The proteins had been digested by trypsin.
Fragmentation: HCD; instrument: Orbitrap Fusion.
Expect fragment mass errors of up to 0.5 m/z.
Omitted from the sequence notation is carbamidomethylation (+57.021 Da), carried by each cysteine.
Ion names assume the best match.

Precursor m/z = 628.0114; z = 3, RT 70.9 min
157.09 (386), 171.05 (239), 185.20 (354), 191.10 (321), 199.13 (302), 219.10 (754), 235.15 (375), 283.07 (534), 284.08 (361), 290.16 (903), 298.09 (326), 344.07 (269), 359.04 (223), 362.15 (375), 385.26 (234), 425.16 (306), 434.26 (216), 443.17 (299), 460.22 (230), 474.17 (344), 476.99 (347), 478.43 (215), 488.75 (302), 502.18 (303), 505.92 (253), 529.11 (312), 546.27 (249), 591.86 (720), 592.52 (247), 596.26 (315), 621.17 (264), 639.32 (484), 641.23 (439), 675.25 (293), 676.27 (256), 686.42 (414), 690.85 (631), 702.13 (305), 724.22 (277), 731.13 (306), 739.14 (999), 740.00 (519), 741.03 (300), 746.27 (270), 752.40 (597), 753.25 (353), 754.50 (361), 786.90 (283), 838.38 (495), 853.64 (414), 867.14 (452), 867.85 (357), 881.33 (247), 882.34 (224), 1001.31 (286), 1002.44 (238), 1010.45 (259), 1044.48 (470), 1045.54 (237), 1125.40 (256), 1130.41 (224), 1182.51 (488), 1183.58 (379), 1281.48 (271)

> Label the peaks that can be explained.
b(3) 290.16
b(2) 219.10
y(13)^2 591.86
y(15)^2 690.85
y(13) 1182.51
y(14)^2 641.23
y(13) iso1 1183.58
y(4) 362.15
y(19)^2 867.85
a(2) 191.10
b(5) 502.18
y(14) 1281.48
y(4)-18 344.07
y(11) 1010.45
y(12) 1125.40
y(11)^2 505.92
y(6) 546.27
b(4)-18 385.26

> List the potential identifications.
FAALVVVGDGNGHVALGTGK, probability 99%